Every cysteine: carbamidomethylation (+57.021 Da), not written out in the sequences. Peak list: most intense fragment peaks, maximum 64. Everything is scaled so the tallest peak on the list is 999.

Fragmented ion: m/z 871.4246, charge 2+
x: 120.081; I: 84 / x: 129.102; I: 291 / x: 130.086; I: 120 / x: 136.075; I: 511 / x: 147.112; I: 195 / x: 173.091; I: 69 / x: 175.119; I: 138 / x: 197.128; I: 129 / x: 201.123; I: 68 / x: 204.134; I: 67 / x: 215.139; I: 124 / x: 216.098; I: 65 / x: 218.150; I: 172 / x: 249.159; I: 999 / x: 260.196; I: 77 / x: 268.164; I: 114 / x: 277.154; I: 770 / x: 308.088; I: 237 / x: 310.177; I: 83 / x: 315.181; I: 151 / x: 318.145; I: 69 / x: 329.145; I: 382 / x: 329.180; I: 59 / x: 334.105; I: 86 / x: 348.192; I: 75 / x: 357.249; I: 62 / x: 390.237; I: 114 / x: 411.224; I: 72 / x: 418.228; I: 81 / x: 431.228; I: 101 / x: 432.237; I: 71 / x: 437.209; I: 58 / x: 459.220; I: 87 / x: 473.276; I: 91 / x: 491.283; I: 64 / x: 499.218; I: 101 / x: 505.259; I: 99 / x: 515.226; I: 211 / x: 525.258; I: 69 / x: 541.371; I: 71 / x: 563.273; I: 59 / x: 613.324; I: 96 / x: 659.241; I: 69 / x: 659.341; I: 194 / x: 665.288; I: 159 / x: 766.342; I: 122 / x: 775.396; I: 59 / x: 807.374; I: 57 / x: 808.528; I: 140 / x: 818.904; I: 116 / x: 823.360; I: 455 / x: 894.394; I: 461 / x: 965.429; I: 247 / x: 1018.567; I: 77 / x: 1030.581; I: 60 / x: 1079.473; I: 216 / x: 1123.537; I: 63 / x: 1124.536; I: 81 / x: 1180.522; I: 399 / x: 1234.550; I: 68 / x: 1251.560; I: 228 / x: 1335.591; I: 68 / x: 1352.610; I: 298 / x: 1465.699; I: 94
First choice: YIITATNAAGTCSAEAK
Estimated confidence: 0.99
Chemical formula: C73H120N20O27S | Theoretical neutral mass: 1740.8352 Da | Intensity explained: 65% | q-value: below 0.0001 | Taxon: Danio rerio | Observed mass: 1740.835 Da | Residues whose order the peaks leave open: Y1-I2, A14-E15
Peak labels: 147.11 -> y1 +K | 218.15 -> y2 +A | 418.23 -> y4 +AE | 505.26 -> y5 +S | 665.29 -> y6 +C | 766.34 -> y7 +T | 823.36 -> y8 +G | 894.39 -> y9 +A | 965.43 -> y10 +A | 1079.47 -> y11 +N | 1180.52 -> y12 +T | 1251.56 -> y13 +A | 1352.61 -> y14 +T | 1465.70 -> y15 +I | 277.15 -> b2 +YI | 390.24 -> b3 +I | 491.28 -> b4 +T | 129.10 -> y1-H2O | 130.09 -> y1-NH3 | 201.12 -> y2-NH3 | 329.18 -> y3-H2O | 1335.59 -> y14-NH3 | 473.28 -> b4-H2O | 249.16 -> a2 | 173.09 -> int(TA) | 197.13 -> int(IT-H2O) | 215.14 -> int(IT) | 216.10 -> int(TN) | 136.08 -> imm(Y)

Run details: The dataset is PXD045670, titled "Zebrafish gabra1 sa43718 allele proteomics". This sample is of Danio rerio origin. Experimental condition: material: whole brain homogenate. Enzyme: trypsin. Recorded on Q Exactive.